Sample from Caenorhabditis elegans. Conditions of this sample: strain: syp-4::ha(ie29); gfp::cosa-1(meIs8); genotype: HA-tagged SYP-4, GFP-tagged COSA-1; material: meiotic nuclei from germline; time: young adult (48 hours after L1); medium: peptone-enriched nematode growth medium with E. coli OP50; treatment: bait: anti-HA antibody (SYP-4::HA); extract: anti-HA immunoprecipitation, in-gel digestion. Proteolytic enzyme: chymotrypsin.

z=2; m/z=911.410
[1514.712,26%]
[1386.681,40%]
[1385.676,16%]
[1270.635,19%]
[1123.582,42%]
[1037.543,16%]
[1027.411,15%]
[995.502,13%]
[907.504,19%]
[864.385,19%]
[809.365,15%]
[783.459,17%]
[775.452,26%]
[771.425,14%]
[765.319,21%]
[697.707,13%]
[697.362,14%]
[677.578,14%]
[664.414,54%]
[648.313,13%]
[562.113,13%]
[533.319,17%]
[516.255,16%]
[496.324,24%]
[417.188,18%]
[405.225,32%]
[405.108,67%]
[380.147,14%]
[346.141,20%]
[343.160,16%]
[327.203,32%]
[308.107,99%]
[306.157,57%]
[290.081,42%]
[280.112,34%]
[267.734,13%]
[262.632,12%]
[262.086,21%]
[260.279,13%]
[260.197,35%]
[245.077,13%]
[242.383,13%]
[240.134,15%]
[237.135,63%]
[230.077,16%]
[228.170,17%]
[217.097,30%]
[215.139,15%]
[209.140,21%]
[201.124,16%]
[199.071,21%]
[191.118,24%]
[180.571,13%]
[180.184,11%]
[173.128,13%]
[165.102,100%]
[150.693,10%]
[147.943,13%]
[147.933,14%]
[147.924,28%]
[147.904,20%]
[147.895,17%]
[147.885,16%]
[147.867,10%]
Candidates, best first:
* FC(cam)EDFSEDQPAHVKL	0.99
Mods: carbamidomethylation on C2; Chemical formula: C80H116N20O27S; Explained intensity: 37%; Backbone bonds with an ion: 8 of 14; Species: Caenorhabditis elegans; Measured neutral mass: 1820.805 Da
Peak assignments: {"y2": 260.20, "a2": 280.11, "PAH internal": 306.16, "b2": 308.11, "C(cam)ED internal": 405.11, "PAHV internal": 405.23, "y4": 496.32, "PAHVK internal": 533.32, "y6": 664.41, "y7-NH3": 775.45, "y8": 907.50, "y10": 1123.58, "y11": 1270.64, "y12": 1385.68, "y13": 1514.71}